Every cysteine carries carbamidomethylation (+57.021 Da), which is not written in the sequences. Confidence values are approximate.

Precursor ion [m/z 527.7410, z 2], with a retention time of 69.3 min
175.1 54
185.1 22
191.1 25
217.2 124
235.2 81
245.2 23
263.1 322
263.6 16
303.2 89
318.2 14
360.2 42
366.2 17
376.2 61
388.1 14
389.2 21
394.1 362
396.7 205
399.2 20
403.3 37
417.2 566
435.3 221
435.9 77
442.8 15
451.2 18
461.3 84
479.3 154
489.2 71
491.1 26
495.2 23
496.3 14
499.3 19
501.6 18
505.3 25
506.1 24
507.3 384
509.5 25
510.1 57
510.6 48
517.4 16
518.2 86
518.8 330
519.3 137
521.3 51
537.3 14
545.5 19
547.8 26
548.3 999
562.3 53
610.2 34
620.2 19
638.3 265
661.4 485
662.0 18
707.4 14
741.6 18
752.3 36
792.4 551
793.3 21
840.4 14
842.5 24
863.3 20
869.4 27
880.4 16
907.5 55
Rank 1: FDMLMNQR - 0.99
Molecular formula: C44H71N13O13S2
Theoretical neutral mass: 1053.4736 Da
Precursor error: -5.8 ppm
Bond coverage: 7 of 7
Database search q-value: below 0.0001
Protein: DUF6815 domain-containing protein (AB1Y20_007613, A0AB34IVD7)
Neutral mass: 1053.467 Da
Order not shown by the fragments: none
Fragment assignments: y1 175.1; a2 235.2; b2-18 245.2; b2 263.1; y2 303.2; b3-18 376.2; b3 394.1; y6^2 396.7; y3-18 399.2; y3 417.2; a4 479.3; b4-18 489.2; b4 507.3; parent-18^2 518.8; y4 548.3; b5 638.3; y5 661.4; b6 752.3; y6 792.4; y6 isotope 793.3; b7 880.4; y7 907.5

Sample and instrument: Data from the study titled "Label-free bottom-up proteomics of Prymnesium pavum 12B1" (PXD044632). The origin of the sample is Prymnesium parvum. Enzymatic digestion was performed using trypsin. Setup: Orbitrap Fusion, CID. Fragment m/z values are accurate only to about 0.5.